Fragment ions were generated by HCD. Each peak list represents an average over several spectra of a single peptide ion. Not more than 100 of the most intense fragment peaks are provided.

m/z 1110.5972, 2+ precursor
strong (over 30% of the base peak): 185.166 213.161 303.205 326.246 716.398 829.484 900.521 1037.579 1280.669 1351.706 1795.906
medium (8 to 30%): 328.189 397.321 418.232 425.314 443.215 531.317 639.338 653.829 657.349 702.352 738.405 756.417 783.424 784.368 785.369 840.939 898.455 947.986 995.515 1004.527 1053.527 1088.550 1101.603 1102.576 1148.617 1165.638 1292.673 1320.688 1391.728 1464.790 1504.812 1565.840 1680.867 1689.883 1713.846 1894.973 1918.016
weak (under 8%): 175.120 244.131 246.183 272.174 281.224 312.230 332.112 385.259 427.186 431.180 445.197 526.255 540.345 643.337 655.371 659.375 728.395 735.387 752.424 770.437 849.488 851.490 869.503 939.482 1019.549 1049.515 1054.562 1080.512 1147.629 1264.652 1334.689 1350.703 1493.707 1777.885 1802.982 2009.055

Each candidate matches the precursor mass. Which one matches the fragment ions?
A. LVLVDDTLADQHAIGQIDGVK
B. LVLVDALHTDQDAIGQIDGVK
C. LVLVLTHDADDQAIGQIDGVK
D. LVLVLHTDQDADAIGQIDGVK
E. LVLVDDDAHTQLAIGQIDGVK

LVLVDDTLADQHAIGQIDGVK, option A. Matching b and y ions: 35 for A, 26 for B, 23 for C, 24 for D and 29 for E.

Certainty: almost certain
Explained peaks:
246.183 y2
303.205 y3
418.232 y4
531.317 y5
659.375 y6
716.398 y7
829.484 y8
900.521 y9
1037.579 y10
1165.638 y11
1280.669 y12
1351.706 y13
1464.790 y14
1565.840 y15
783.424 y15++
1680.867 y16
840.939 y16++
1795.906 y17
898.455 y17++
1894.973 y18
947.986 y18++
1004.527 y19++
213.161 b2
326.246 b3
425.314 b4
540.345 b5
655.371 b6
756.417 b7
869.503 b8
1320.688 b12
1391.728 b13
1504.812 b14
1689.883 b16
1802.982 b17
1918.016 b18
1147.629 y11-H2O
1148.617 y11-NH3
1334.689 y13-NH3
1777.885 y17-H2O
995.515 y19-H2O++
738.405 b7-H2O
851.490 b8-H2O
185.166 a2
397.321 a4
1101.603 precursor-H2O++
312.230 internal VLV
328.189 internal LVD
332.112 internal DDT
431.180 internal VDDT
443.215 internal LVDD
445.197 internal DDTL